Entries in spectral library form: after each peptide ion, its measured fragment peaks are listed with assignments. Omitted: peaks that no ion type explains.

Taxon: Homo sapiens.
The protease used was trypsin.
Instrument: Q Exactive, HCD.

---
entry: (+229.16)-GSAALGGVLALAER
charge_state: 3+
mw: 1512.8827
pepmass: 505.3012
Mz: [885.516, 842.493, 828.493, 814.499, 743.425, 715.430, 686.404, 672.404, 629.382, 601.387, 559.320, 516.298, 488.278, 445.261, 417.266, 375.199, 374.224, 358.172, 304.161, 287.135, 230.170, 214.119, 201.087, 185.129, 175.119, 158.092, 157.134]
intensity: [170, 219, 73, 103, 999, 78, 283, 529, 210, 61, 627, 996, 319, 431, 129, 206, 117, 103, 61, 80, 148, 41, 70, 179, 307, 72, 126]
label: ["y9", "b8", "y8", "a8", "b7", "a7", "b6", "y6", "b5", "a5", "y5", "b4", "y4", "b3", "a3", "y3", "b2", "y3-NH3", "y2", "y2-NH3", "tag ion", "internal-GGV", "internal-AE", "internal-AL", "y1", "y1-NH3", "internal-AL-CO"]
Certainty: 0.99

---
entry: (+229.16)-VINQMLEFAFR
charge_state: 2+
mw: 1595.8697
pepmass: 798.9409
Mz: [1268.652, 1156.569, 1155.564, 1057.594, 928.550, 815.468, 684.426, 556.367, 540.295, 442.325, 393.227, 329.240, 305.162, 301.244, 243.110, 230.171, 175.119, 158.093, 120.081]
intensity: [211, 146, 142, 147, 142, 217, 334, 157, 269, 109, 46, 456, 124, 437, 83, 999, 378, 92, 326]
label: ["y10", "y9 isotope", "y9", "b7", "b6", "b5", "b4", "b3", "y4", "b2", "y3", "b1", "y2-NH3", "a1", "internal-NQ", "tag ion", "y1", "y1-NH3", "imm(F)"]
Certainty: 0.99

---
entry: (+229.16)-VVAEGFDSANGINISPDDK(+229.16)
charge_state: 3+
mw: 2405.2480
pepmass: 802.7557
Mz: [1276.636, 1219.617, 1105.573, 1034.537, 1017.542, 1016.525, 947.504, 903.499, 832.478, 804.483, 790.415, 703.383, 685.409, 628.387, 606.330, 499.345, 491.303, 428.307, 376.276, 352.195, 329.239, 301.244, 285.156, 230.170, 228.134, 200.140, 172.072, 120.081]
intensity: [240, 117, 151, 242, 333, 162, 516, 151, 294, 116, 826, 999, 636, 525, 217, 386, 576, 374, 865, 151, 282, 132, 95, 660, 145, 90, 127, 340]
label: ["b11", "b10", "b9", "b8", "y7", "b8-H2O", "b7", "y6", "b6", "a6", "y5", "y4", "b5", "b4", "y3", "b3", "y2", "b2", "y1", "y4++", "b1", "a1", "internal-NGI", "tag ion", "internal-IN", "internal-IN-CO", "internal-NG", "imm(F)"]
Certainty: 0.99